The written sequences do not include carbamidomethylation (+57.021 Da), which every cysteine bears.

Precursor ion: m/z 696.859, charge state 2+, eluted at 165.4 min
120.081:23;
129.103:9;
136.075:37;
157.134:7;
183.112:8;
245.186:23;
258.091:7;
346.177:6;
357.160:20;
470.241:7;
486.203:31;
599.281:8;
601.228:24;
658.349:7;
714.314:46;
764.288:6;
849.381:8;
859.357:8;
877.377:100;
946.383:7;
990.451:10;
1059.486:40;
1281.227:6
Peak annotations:
  136.08 imm. Y
  245.19 y2
  258.09 internal PC
  357.16 internal PCV
  470.24 b4
  486.20 internal PCVE
  599.28 b5
  601.23 internal PCVED
  714.31 b6
  764.29 internal PCVEDY
  849.38 a7
  859.36 b7-18
  877.38 b7
  990.45 b8
  1059.49 b9-18
Putative peptide: LPCVEDYLSAIL [near certain]
Matched intensity: 84% | Observed mass: 1391.703 Da | Cleavage: one end was not made by the enzyme | Order taken from the database: L1-V4, S9-A10

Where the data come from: The peptides come from proteins digested with trypsin. Note that the instrument was Q Exactive Plus.